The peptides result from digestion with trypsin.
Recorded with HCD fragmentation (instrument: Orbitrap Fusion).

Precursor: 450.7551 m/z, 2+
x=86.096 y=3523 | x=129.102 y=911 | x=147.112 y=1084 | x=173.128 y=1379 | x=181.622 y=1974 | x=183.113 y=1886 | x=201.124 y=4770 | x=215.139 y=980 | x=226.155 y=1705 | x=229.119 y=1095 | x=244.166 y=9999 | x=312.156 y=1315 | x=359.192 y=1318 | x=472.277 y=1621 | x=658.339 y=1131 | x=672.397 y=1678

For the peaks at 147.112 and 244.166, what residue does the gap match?
Spacing 97.054 -> proline (P), residue mass 97.053.

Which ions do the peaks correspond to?
y1	147.112
y2	244.166
y3	359.192
y4	472.277
y6	672.397
b2	229.119
y1-H2O	129.102
y2-H2O	226.155
b3-H2O	312.156
a2	201.124
Imm-L/I	86.096

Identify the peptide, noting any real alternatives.
EVTVIDPK
How sure: 0.99

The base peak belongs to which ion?
Peak m/z 244.166 -> y2: the last 2 residues (PK), charge 1+.

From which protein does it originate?
Probable pre-mRNA-splicing factor ATP-dependent RNA helicase DEAH5 (At3g26560, Q38953), residues 1114 to 1121; the same sequence is also encoded elsewhere (other genes: 2).